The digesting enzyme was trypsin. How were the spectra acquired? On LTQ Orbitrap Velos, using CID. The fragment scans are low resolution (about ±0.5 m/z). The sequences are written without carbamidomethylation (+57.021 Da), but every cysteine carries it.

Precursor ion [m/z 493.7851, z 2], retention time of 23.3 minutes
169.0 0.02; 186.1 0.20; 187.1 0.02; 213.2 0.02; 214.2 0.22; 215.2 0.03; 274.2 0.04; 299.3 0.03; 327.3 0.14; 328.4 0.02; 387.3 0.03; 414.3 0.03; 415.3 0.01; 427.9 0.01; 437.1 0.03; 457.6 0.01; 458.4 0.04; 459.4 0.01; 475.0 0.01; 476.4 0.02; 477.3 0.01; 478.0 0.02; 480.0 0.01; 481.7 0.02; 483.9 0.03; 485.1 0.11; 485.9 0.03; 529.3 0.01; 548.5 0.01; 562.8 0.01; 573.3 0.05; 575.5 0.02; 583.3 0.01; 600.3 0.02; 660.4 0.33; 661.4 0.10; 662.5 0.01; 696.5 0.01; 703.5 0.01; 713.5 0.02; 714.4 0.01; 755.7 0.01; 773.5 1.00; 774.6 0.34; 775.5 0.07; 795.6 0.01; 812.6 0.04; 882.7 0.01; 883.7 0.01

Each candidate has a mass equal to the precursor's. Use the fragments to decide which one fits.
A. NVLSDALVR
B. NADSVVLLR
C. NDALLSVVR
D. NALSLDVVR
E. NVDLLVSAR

Option A. The matched b and y ions number 14 for A, 3 for B, 6 for C, 6 for D and 5 for E.

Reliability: confident
Interpreted peaks: a2 = 186.1; b2 = 214.2; y2 = 274.2; a3 = 299.3; b3 = 327.3; y3 = 387.3; b4 = 414.3; b4 isotope = 415.3; y4 = 458.4; y4 isotope = 459.4; precursor-H2O 2+ = 485.1; y5 = 573.3; y6 = 660.4; y6 isotope = 661.4; b7 = 713.5; b7 isotope = 714.4; y7 = 773.5; y7 isotope = 774.6; b8 = 812.6